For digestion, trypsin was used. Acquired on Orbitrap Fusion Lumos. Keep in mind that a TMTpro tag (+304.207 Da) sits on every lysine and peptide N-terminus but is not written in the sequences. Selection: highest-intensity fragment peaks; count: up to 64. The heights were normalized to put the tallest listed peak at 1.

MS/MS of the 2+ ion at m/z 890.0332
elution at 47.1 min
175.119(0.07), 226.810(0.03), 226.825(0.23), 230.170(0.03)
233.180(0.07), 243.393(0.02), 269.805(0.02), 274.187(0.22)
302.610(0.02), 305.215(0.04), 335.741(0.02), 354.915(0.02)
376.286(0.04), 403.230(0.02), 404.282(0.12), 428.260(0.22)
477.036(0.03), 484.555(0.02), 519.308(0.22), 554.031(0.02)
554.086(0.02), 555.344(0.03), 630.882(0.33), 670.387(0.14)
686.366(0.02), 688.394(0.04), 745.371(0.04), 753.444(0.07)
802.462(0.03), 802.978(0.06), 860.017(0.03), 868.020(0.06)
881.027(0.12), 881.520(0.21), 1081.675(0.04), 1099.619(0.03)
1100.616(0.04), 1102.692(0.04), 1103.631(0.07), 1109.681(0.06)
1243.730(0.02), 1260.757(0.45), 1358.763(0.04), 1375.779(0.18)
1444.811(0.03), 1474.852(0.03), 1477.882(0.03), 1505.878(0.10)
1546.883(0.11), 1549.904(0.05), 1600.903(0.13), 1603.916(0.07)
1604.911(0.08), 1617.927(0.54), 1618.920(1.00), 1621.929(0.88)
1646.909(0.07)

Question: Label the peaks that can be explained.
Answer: 175.119 -> y1 +R, 274.187 -> y2 +V, 403.230 -> y3 +E, 670.387 -> y6 +PVA, 1102.692 -> y7 +K, 1260.757 -> y9 +GT, 630.882 -> y9++, 1375.779 -> y10 +D, 688.394 -> y10++, 404.282 -> b1 +V, 519.308 -> b2 +D, 1109.681 -> b5 +GTK, 555.344 -> b5++, 1505.878 -> b9, 753.444 -> b9++, 802.978 -> b10++ +V, 1243.730 -> y9-NH3, 1358.763 -> y10-NH3, 376.286 -> a1, 1477.882 -> a9, 881.027 -> prec-H2O++, 881.520 -> prec-NH3++, 305.215 -> cleaved tag

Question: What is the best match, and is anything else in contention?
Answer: VDGTKPVAEVR
Confidence: 99%

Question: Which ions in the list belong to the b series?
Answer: b1, b2, b5, b9 and b10.